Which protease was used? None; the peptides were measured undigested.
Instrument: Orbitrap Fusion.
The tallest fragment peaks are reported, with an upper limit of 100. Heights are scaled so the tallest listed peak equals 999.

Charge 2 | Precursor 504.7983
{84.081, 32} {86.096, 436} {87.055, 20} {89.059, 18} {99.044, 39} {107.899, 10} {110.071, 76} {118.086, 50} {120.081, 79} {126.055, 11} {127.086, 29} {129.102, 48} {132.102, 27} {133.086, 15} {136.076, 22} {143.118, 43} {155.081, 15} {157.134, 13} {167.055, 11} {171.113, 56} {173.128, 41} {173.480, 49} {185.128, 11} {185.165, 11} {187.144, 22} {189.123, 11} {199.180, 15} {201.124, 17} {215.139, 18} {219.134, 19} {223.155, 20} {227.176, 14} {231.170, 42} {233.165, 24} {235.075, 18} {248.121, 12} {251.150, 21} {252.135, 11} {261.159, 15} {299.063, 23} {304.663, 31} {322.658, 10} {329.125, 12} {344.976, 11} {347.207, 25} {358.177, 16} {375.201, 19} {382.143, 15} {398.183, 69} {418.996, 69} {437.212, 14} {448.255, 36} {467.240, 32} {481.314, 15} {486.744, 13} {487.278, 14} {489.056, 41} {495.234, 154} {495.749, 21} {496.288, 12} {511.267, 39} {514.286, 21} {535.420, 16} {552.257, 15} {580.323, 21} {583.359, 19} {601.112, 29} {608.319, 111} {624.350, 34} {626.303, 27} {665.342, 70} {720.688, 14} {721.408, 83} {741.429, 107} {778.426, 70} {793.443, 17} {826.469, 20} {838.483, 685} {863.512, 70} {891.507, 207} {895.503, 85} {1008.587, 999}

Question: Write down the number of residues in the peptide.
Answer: 9 residues.

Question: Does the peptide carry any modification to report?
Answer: Modifications to report: none.

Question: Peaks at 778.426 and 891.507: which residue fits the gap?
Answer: The gap amounts to 113.081; the matching residue is leucine or isoleucine (L/I) at residue mass 113.084.

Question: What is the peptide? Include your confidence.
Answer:
* LGPPYHILV: 0.99

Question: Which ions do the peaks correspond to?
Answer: 86.096 = immonium L/I | 110.071 = immonium H | 118.086 = y1 | 127.086 = internal-GP-28 | 136.076 = immonium Y | 143.118 = a2 | 155.081 = internal-GP | 171.113 = b2 | 199.180 = internal-IL-28 | 223.155 = internal-HI-28 | 227.176 = internal-IL | 231.170 = y2 | 251.150 = internal-HI | 252.135 = internal-GPP | 347.207 = b4-18 | 358.177 = internal-PPY | 398.183 = internal-PYH | 448.255 = y8^2 | 481.314 = y4 | 495.234 = internal-PPYH | 496.288 = precursor-17^2 | 511.267 = internal-PYHI | 608.319 = internal-PPYHI | 624.350 = internal-PYHIL | 665.342 = b6 | 721.408 = internal-PPYHIL | 741.429 = y6 | 778.426 = b7 | 838.483 = y7 | 863.512 = a8 | 891.507 = b8 | 895.503 = y8 | 1008.587 = precursor

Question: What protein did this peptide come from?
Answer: rRNA-processing protein FCF1 homolog (FCF1, Q9Y324), residues 63 to 71.

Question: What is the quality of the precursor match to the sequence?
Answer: Taking 504.7975 as the calculated m/z, the error equals +1.6 ppm.

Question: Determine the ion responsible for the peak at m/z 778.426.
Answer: Ion b7 is the peak at m/z 778.426: the first 7 residues (LGPPYHI), charge 1+.

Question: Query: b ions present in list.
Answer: b2, b6, b7 and b8.